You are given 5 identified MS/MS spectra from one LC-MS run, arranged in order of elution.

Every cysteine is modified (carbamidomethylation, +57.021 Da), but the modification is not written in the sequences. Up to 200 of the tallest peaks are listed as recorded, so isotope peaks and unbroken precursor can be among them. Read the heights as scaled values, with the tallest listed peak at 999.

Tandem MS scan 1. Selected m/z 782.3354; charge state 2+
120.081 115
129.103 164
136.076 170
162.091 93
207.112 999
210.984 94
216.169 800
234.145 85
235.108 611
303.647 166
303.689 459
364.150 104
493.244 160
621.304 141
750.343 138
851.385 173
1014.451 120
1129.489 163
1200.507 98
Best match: SFEADYTEQMQSK
Probability: 99%
Precursor error: +0.2 ppm
Source protein: Dynamin N-terminal domain-containing protein (SMU_682, Q8DV34)
Residues the ladder does not order: S1-F2, M10-Q11, S12-K13
Interpreted peaks:
234.145	y2 +SK
493.244	y4 +MQ
621.304	y5 +Q
750.343	y6 +E
851.385	y7 +T
1014.451	y8 +Y
1129.489	y9 +D
1200.507	y10 +A
235.108	b2 +SF
364.150	b3 +E
129.103	y1-H2O
207.112	a2
120.081	imm. F
136.076	imm. Y

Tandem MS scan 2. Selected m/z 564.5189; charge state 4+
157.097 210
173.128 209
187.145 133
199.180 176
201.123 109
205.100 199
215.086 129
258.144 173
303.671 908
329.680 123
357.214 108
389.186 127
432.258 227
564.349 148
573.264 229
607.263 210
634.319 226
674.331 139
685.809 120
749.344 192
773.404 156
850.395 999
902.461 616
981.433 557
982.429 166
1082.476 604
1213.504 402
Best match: NDKNTLTVGVMTMTDSDKER
Probability: 90%
Precursor error: -4.6 ppm
Residues the ladder does not order: N1-T5, L6-V10, S16-D17, K18-R20
Interpreted peaks:
432.258	y3 +KER
634.319	y5 +SD
749.344	y6 +D
850.395	y7 +T
981.433	y8 +M
1082.476	y9 +T
607.263	y10²⁺ +M
573.264	b5
157.097	internal-VG
173.128	internal-TV-CO
201.123	internal-TV
258.144	internal-KE
357.214	internal-TVGV
389.186	internal-GVMT
982.429	y8 13C

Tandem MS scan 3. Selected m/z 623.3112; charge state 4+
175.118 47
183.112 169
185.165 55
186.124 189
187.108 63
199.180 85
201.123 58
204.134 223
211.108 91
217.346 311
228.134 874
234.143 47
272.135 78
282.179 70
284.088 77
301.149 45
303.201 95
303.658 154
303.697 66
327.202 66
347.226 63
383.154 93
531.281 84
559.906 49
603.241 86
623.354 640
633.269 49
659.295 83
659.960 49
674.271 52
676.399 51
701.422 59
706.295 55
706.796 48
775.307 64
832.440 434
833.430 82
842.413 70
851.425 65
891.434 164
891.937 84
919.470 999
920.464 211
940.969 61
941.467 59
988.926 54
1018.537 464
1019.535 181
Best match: RDTDDATHSHQFHQIEGLVVGK
Probability: 90%
Precursor error: +4.4 ppm
Source protein: Phenylalanine--tRNA ligase alpha subunit (pheS, Q8CWX1)
Residues the ladder does not order: R1-D2, T3-D5, H8-F12, H13-I15, E16-G17, L18-V19, G21-K22
Interpreted peaks:
204.134	y2 +GK
303.201	y3 +V
701.422	y7
272.135	b2 +RD
603.241	b5 +TDD
674.271	b6 +A
775.307	b7 +T
706.295	b12²⁺
659.295	b17³⁺
186.124	y2-H2O
187.108	y2-NH3
706.796	b12²⁺ 13C

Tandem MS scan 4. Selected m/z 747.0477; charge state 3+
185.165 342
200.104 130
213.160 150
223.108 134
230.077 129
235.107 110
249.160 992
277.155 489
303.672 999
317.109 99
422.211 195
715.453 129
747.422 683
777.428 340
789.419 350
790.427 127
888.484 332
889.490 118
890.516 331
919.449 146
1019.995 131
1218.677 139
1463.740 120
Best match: IYASNDLDENTILNLKM[Oxidation]QK
Probability: 90%
Precursor error: +0.5 ppm
Source protein: Nicotinate phosphoribosyltransferase (IGS65_005590, A0AAX1K0Z5)
Residues the ladder does not order: I1-Y2, A3-E9, N10-I12, N14-K16, M17-K19
Interpreted peaks:
422.211	y3 +M[Oxidation]QK
777.428	y6 +NLK
890.516	y7 +L
1218.677	y10 +NTI
277.155	b2 +IY
249.160	a2
230.077	internal-ND
235.107	internal-YA
317.109	internal-SND

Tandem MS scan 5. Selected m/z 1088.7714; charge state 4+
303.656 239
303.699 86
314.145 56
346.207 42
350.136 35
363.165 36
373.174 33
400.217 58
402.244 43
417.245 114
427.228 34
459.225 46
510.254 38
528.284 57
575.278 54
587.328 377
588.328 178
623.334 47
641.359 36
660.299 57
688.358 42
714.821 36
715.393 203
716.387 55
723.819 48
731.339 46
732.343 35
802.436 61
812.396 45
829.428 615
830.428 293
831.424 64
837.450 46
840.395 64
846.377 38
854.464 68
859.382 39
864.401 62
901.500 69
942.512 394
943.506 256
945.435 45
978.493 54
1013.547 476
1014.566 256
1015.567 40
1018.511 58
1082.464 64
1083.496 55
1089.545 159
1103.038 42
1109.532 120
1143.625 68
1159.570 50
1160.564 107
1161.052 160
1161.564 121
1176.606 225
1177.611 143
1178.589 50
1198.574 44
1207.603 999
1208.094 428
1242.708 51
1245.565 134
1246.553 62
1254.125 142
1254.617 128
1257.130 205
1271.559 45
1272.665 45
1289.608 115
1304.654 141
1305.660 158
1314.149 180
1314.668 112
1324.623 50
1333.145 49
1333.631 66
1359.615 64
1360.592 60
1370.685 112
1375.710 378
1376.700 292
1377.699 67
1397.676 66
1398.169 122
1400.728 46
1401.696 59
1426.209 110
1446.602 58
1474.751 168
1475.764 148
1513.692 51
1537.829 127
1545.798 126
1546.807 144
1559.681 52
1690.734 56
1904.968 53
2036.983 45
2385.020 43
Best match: IKSFDTGDSMYNSLESASVDAVMDDKAVAQYAINQGQNLR
Probability: 99%
Precursor error: +4.4 ppm
Source protein: ABC transporter substrate-binding protein/permease (IGS65_004085, A0AAX1K5A2)
Residues the ladder does not order: I1-D8, S9-M10, E15-V19, A21-D25, G36-Q37, N38-R40
Interpreted peaks:
402.244	y3 +NLR
587.328	y5 +GQ
715.393	y6 +Q
829.428	y7 +N
942.512	y8 +I
1013.547	y9 +A
1176.606	y10 +Y
1304.654	y11 +Q
1375.710	y12 +A
688.358	y12²⁺
1474.751	y13 +V
1545.798	y14 +A
837.450	y15²⁺ +K
1103.038	y20²⁺
1160.564	y21²⁺ +D
864.401	b8
1082.464	b10 +SM
1245.565	b11 +Y
1359.615	b12 +N
1446.602	b13 +S
723.819	b13²⁺
1559.681	b14 +L
812.396	y7-NH3
1159.570	y10-NH3
714.821	b13-H2O²⁺
314.145	internal-QGQ
363.165	internal-AQY
427.228	internal-AINQ
588.328	y5 13C
830.428	y7 13C
831.424	y7 13C2
1177.611	y10 13C
1305.660	y11 13C
1475.764	y13 13C
1546.807	y14 13C

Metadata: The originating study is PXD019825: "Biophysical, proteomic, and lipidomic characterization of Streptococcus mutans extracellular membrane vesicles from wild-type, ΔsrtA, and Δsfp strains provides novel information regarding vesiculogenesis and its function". Sample species: Streptococcus mutans serotype C. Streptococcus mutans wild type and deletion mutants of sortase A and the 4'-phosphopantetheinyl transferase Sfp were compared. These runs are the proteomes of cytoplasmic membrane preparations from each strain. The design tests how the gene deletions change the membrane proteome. Bligh and Dyer protein extraction, trypsin/Lys-C digestion, nanoLC on C18 with a 260 min gradient, Q Exactive HF Orbitrap, label-free, data-dependent acquisition. Recorded for this sample: material: cytoplasmic membrane; medium: Terleckyj defined medium; genotype: wild type. Proteolysis was carried out with trypsin. The peptides were measured on Q Exactive HF.